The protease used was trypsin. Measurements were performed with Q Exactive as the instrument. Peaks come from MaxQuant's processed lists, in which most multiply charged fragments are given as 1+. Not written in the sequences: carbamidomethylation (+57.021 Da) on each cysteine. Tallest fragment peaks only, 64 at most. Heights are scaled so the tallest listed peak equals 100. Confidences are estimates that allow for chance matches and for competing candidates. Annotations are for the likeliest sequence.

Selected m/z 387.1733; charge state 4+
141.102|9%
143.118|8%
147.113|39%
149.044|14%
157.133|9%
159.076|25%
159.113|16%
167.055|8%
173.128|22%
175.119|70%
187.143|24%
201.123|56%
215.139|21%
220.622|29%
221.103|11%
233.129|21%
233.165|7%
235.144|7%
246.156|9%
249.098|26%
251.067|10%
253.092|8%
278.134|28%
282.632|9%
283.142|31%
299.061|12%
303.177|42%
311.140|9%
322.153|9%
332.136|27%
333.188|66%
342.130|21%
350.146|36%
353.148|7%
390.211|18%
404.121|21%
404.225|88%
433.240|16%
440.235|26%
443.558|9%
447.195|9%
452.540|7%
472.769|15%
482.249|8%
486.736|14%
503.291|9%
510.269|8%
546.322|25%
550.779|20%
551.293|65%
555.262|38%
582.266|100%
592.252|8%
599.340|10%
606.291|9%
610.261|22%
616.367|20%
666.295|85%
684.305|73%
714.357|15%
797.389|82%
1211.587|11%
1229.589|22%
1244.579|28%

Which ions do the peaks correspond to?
{"175.12": "y1", "220.62": "y3(2+)", "278.13": "y4(2+)", "303.18": "y2", "440.24": "y3", "555.26": "y4", "666.30": "y5-18", "684.31": "y5", "797.39": "y6", "1244.58": "y9"}

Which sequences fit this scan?
DGEHYFIEDHQR, probability 99%

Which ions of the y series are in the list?
y1, y2, y3, y4, y5, y6 and y9.

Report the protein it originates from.
FERM domain (Protein4.1-ezrin-radixin-moesin) family (frm-5.1, A0A8S4QDD1), residues 735 to 746; the same sequence is also encoded elsewhere (other genes: 1).

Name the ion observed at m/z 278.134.
m/z 278.134: y4(2+), the last 4 residues (DHQR), charge 2+.